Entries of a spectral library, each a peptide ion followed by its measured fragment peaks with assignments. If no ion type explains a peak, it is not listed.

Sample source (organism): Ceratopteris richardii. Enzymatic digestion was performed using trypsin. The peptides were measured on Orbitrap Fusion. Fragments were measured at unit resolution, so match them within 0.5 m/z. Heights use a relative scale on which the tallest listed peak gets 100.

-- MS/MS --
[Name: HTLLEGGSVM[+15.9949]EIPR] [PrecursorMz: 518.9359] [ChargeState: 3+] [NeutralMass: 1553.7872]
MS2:
• 272.15 62% y2
• 331.28 25% y5 2+
• 380.85 15% y6 2+
• 385.29 21% y3
• 386.31 6% y3 isotope
• 389.28 12% b8-H2O 2+
• 398.33 11% b8 2+
• 438.72 58% b9-H2O 2+
• 447.81 16% b9 2+
• 452.94 6% y8 2+
• 472.33 9% y9-H2O 2+
• 481.50 7% y9 2+
• 514.24 15% y4
• 576.82 15% b11-H2O 2+
• 585.90 31% b11 2+
• 594.29 11% b5
• 633.41 30% b12-H2O 2+ or b6-H2O
• 642.47 100% b12 2+
• 661.27 78% y5
• 662.25 29% y5 isotope
• 708.30 6% b7
• 777.32 16% b8-H2O
• 795.35 12% b8
• 796.35 6% b8 isotope
• 876.47 8% b9-H2O
• 894.38 8% b9
Assignment confidence: 99%

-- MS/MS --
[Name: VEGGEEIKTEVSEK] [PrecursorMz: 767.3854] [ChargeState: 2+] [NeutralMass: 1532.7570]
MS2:
• 259.15 6% y2-NH3
• 462.15 16% y4
• 472.16 5% b5
• 583.12 7% b6-H2O
• 591.33 4% y5
• 601.40 6% b6
• 625.02 11% y11 2+
• 653.39 100% y12 2+
• 692.35 19% y6
• 693.36 4% y6 isotope
• 714.33 11% b7
• 717.82 21% y13 2+
• 758.39 30% precursor-H2O 2+
• 820.48 34% y7
• 821.48 5% y7 isotope
• 933.49 24% y8
• 934.56 12% y8 isotope
• 943.35 5% b9
• 1062.51 12% y9
• 1072.41 16% b10
• 1073.39 6% b10 isotope
• 1171.62 20% b11
• 1248.78 4% y11
• 1305.54 26% y12
• 1306.69 11% y12 isotope
• 1387.54 21% b13
Assignment confidence: 99%

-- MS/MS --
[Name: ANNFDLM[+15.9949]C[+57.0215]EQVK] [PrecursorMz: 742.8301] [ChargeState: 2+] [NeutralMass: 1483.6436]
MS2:
• 300.08 28% b3
• 430.19 21% b4-NH3
• 447.28 33% b4
• 503.30 28% y4
• 562.13 21% b5
• 663.26 45% y5
• 664.36 25% y5 isotope
• 675.30 17% b6
• 707.40 35% y11 2+
• 733.48 76% precursor-H2O 2+
• 805.22 26% b7-NH3
• 810.34 61% y6
• 811.47 22% y6 isotope
• 923.33 77% y7
• 924.34 36% y7 isotope
• 1038.39 100% y8
• 1039.34 41% y8 isotope
• 1111.38 21% b9
• 1185.39 41% y9
• 1338.49 51% b11
• 1339.60 23% b11 isotope
Assignment confidence: 99%